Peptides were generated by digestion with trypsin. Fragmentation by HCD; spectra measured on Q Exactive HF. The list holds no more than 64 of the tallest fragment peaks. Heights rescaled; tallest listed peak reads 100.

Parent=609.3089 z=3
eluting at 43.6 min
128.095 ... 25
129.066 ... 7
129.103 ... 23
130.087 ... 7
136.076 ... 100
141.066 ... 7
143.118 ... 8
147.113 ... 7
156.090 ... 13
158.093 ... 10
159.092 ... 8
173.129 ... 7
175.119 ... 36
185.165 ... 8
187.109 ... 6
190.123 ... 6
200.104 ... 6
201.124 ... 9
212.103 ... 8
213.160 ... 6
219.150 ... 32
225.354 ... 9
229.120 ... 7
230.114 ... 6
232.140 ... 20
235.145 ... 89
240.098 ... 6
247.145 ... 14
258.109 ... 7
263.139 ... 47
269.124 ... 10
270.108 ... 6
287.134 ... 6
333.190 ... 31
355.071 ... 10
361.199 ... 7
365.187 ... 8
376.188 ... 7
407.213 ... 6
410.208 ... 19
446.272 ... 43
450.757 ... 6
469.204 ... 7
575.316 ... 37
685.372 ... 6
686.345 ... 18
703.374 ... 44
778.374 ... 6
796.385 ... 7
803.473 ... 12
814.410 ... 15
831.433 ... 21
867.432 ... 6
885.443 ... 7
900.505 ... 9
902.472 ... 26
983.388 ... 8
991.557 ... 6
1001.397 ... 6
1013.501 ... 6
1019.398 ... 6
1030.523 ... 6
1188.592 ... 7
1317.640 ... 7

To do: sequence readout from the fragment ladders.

The 3+ precursor at m/z 609.3089 corresponds to a neutral mass of 1824.905 Da.

We read the y series from the C-terminus, starting from water plus a proton (19.018):
y1 175.119: +156.101 = R
y2 232.140: +57.021 = G
y3 333.190: +101.050 = T
y4 446.272: +113.082 = L/I
y5 575.316: +129.044 = E
y6 703.374: +128.058 = Q
y7 831.433: +128.059 = Q
y8 902.472: +71.039 = A
y9 1030.523: +128.051 = Q
y11 1188.592: +158.069 = a gap consistent with A + S, or G + T
y12 1317.640: +129.048 = E
Gap from the last y ion to MH+: 508.27 = an unresolved gap

Here is the b series, read from the N-terminus and starting from a proton (1.007):
b2 263.139: +262.132 = a gap consistent with V + Y
b3 410.208: +147.069 = F
b? 796.385: +386.177 = an unresolved gap

Across the two ladders, b 410.208 to the complement of y 1317.640: 99.07 = V

So far the sequence reads {262.132}FVE{158.069}QAQQELTGR, with masses in place of the unread parts. L = Leu or Ile.

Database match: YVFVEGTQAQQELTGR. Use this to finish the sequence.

262.132: YV, 262.132 by calculation
158.069: GT, 158.069 by calculation
Its calculated mass is 1824.901 Da, and the precursor gives 1824.905.

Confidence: 99%
Peak assignments: 136.076 [Y immonium]; 158.093 [y1-17]; 175.119 [y1]; 200.104 [internal QA]; 201.124 [internal VE-28]; 212.103 [internal TQ-18]; 219.150 [internal VF-28]; 229.120 [internal VE]; 230.114 [internal TQ]; 232.140 [y2]; 235.145 [a2]; 240.098 [internal QE-18]; 247.145 [internal VF]; 258.109 [internal QE]; 263.139 [b2]; 269.124 [internal GTQ-18]; 287.134 [internal GTQ]; 333.190 [y3]; 376.188 [internal FVE]; 407.213 [y7-18^2]; 410.208 [b3]; 446.272 [y4]; 575.316 [y5]; 686.345 [y6-17]; 703.374 [y6]; 778.374 [b7-18]; 796.385 [b7]; 814.410 [y7-17]; 831.433 [y7]; 885.443 [y8-17]; 902.472 [y8]; 1013.501 [y9-17]; 1030.523 [y9]; 1188.592 [y11]; 1317.640 [y12]